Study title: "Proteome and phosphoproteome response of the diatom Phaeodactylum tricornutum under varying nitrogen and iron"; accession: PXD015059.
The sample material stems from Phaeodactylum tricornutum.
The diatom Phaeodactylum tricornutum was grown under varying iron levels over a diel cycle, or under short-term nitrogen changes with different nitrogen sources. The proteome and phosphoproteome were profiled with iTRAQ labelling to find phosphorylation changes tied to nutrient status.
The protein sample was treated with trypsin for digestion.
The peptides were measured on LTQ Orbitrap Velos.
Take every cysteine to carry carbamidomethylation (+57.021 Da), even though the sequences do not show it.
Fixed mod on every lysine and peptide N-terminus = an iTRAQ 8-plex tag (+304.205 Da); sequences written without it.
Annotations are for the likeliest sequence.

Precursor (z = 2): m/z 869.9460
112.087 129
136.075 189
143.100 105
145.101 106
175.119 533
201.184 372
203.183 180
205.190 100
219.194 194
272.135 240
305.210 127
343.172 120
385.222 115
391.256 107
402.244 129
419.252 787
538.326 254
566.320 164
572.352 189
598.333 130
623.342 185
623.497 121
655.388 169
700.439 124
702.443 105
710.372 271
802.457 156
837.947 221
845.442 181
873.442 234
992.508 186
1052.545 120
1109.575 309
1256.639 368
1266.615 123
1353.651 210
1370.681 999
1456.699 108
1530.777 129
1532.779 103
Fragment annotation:
112.087  Imm-R-NH3
136.075  Imm-Y
175.119  y1
272.135  y2-NH3
305.210  tag ion
385.222  y3-NH3
391.256  a1
402.244  y3
419.252  b1
538.326  a2
566.320  b2
572.352  y5
623.342  b3
655.388  y6-CH4SO
710.372  b4
802.457  y7-CH4SO
837.947  precursor-CH4SO++
845.442  a5
873.442  b5
1052.545  y9-CH4SO
1109.575  y10-CH4SO
1256.639  y11-CH4SO
Candidate peptides: {"NFGSYFM[Oxidation]GILNR": "confident"}
Mods: oxidation on M7; Share of listed intensity explained: 60%; Backbone bonds with an ion: 8 of 11; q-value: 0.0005; Species: Phaeodactylum tricornutum; Observed mass: 1737.877 Da